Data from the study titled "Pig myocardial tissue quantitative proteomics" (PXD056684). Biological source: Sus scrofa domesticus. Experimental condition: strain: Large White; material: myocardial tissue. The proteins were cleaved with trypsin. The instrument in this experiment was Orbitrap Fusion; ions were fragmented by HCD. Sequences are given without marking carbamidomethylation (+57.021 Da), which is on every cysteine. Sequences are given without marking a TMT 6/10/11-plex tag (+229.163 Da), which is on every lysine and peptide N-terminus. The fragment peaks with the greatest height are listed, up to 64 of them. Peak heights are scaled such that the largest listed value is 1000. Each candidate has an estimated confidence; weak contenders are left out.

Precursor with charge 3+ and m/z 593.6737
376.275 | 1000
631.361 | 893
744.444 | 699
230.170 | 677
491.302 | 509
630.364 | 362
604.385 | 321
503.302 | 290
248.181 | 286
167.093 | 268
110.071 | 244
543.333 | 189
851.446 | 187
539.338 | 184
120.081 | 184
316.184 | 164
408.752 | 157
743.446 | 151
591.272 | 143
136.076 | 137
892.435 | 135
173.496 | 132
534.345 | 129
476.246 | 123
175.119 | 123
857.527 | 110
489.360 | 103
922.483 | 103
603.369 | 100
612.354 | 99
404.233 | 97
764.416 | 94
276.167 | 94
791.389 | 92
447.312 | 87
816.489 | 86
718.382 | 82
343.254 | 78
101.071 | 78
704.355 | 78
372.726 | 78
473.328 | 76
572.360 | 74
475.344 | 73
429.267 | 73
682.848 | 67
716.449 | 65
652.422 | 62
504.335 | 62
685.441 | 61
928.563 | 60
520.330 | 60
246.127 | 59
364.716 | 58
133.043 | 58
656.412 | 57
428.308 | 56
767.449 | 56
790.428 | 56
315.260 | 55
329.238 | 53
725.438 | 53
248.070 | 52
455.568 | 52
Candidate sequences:
* SSVQLLASCIDK | 0.99
Formula: C71[13C]8H137N17[15N]2O24S
Share of listed intensity explained: 51%
Bonds covered: 10 of 11
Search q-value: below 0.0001
Measured neutral mass: 1777.999 Da
Assigned peaks: Imm-Q = 101.071, Imm-C(cam) = 133.043, cleaved tag = 230.170, int. SC = 248.070, y1 = 376.275, b2 = 404.233, y2 = 491.302, b3 = 503.302, a4 = 603.369, y3 = 604.385, b4 = 631.361, a5 = 716.449, b5 = 744.444, y4 = 764.416, y5 = 851.446, b6 = 857.527, y6 = 922.483, b7 = 928.563